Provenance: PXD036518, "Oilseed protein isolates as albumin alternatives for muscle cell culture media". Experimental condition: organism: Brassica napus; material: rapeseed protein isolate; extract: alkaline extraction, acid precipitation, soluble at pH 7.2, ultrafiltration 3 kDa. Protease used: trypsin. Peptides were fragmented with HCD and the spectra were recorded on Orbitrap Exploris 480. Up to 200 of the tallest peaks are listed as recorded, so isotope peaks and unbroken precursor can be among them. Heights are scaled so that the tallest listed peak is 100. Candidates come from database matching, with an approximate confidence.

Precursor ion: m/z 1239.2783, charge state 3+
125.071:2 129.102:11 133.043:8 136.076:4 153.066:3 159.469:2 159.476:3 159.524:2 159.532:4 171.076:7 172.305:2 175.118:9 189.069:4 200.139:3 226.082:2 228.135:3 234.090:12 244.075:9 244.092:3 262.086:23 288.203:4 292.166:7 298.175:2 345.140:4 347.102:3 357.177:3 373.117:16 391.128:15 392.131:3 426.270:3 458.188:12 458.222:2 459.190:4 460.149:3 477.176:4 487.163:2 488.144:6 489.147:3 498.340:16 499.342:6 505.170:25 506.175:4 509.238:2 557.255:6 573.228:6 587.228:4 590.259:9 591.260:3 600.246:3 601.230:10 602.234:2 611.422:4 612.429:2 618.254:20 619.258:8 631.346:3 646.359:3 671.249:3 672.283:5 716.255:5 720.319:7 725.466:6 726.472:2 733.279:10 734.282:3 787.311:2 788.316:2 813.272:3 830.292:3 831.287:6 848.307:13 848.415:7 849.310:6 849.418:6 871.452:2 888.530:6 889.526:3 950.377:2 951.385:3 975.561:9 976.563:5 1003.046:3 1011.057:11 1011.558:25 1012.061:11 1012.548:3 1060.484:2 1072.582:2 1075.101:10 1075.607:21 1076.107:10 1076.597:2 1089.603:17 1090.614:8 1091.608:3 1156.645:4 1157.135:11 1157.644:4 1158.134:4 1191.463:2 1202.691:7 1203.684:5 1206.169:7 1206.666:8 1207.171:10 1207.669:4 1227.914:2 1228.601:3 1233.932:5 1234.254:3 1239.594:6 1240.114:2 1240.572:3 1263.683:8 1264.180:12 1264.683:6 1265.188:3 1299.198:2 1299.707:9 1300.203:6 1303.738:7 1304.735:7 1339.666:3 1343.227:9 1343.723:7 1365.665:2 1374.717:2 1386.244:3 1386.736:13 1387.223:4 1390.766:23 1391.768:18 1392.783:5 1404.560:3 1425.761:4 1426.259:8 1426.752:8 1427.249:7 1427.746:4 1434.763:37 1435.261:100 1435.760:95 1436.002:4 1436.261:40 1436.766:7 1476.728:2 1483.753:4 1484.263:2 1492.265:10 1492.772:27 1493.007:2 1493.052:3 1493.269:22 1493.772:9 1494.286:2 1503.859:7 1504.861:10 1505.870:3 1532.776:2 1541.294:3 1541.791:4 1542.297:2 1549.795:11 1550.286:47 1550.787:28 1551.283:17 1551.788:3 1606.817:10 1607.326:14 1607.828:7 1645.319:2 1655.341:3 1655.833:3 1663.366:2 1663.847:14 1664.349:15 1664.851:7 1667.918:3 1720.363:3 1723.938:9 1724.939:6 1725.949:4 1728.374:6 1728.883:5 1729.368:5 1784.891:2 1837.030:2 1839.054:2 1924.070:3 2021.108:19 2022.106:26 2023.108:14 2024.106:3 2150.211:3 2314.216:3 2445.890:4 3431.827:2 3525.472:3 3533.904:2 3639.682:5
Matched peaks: 175.118 [y1 +R], 288.203 [y2 +L], 498.340 [y4 +PI], 611.422 [y5 +L], 725.466 [y6 +N], 888.530 [y7 +Y], 975.561 [y8 +S], 1089.603 [y9 +N], 1202.691 [y10 +L], 1303.738 [y11 +T], 1390.766 [y12 +S], 1503.859 [y13 +I], 1723.938 [y15 +GY], 1837.030 [y16 +L], 1924.070 [y17 +S], 2021.108 [y18 +P], 1011.057 [y18++], 1075.101 [y19++ +K], 1156.645 [y20++ +Y], 1206.169 [y21++ +V], 1263.683 [y22++ +D], 1299.198 [y23++ +A], 1386.244 [y25++ +SS], 1434.763 [y26++ +P], 1492.265 [y27++ +D], 1549.795 [y28++ +D], 262.086 [b2 +C[Carbamidomethyl]T], 391.128 [b3 +E], 505.170 [b4 +N], 618.254 [b5 +L], 733.279 [b6 +D], 848.307 [b7 +D], 1404.560 [b13], 1072.582 [y9-NH3], 1425.761 [y26-H2O++], 1426.259 [y26-NH3++], 1483.753 [y27-NH3++], 244.075 [b2-H2O], 373.117 [b3-H2O], 487.163 [b4-H2O], 488.144 [b4-NH3], 600.246 [b5-H2O], 601.230 [b5-NH3], 716.255 [b6-NH3], 830.292 [b7-H2O], 831.287 [b7-NH3], 133.043 [a1], 234.090 [a2], 477.176 [a4], 590.259 [a5], 200.139 [NL-CO internal], 226.082 [EN-H2O internal], 228.135 [NL internal], 244.092 [EN internal], 292.166 [YK internal], 298.175 [PSL internal], 345.140 [TEN internal], 357.177 [ENL internal], 426.270 [KPSL internal], 458.188 [NLDD internal], 458.222 [TENL internal], 557.255 [PSSADV internal], 631.346 [PSLGYI internal], 136.076 [immonium Y], 392.131 [b3 isotope], 459.190 [NLDD internal isotope], 489.147 [b4-NH3 isotope], 499.342 [y4 isotope], 506.175 [b4 isotope], 591.260 [a5 isotope], 602.234 [b5-NH3 isotope], 612.429 [y5 isotope], 619.258 [b5 isotope], 726.472 [y6 isotope], 734.282 [b6 isotope], 849.310 [b7 isotope], 889.526 [y7 isotope], 976.563 [y8 isotope], 1011.558 [y18++ isotope], 1012.061 [y18++ 2nd isotope], 1075.607 [y19++ isotope], 1076.107 [y19++ 2nd isotope], 1090.614 [y9 isotope], 1203.684 [y10 isotope], 1206.666 [y21++ isotope], 1207.171 [y21++ 2nd isotope], 1207.669 [y21++ 3rd isotope], 1264.180 [y22++ isotope], 1264.683 [y22++ 2nd isotope], 1265.188 [y22++ 3rd isotope], 1304.735 [y11 isotope], 1391.768 [y12 isotope], 1392.783 [y12 2nd isotope], 1426.752 [y26-NH3++ isotope], 1427.249 [y26-NH3++ 2nd isotope], 1427.746 [y26-NH3++ 3rd isotope], 1435.261 [y26++ isotope], 1435.760 [y26++ 2nd isotope], 1436.261 [y26++ 3rd isotope], 1484.263 [y27-NH3++ isotope], 1492.772 [y27++ isotope], 1493.269 [y27++ 2nd isotope], 1493.772 [y27++ 3rd isotope], 1504.861 [y13 isotope], 1505.870 [y13 2nd isotope], 1724.939 [y15 isotope], 1725.949 [y15 2nd isotope], 2022.106 [y18 isotope], 2023.108 [y18 2nd isotope], 2024.106 [y18 3rd isotope]
Peptide call: C[Carbamidomethyl]TENLDDPSSADVYKPSLGYISTLNSYNLPILR [0.99]
PTMs: carbamidomethylation on C1 | Elemental formula: C163H255N41O56S | Precursor error: +1.2 ppm | Explained intensity: 71% | Bonds covered: 28 of 32 | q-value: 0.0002 | Neutral mass: 3714.813 Da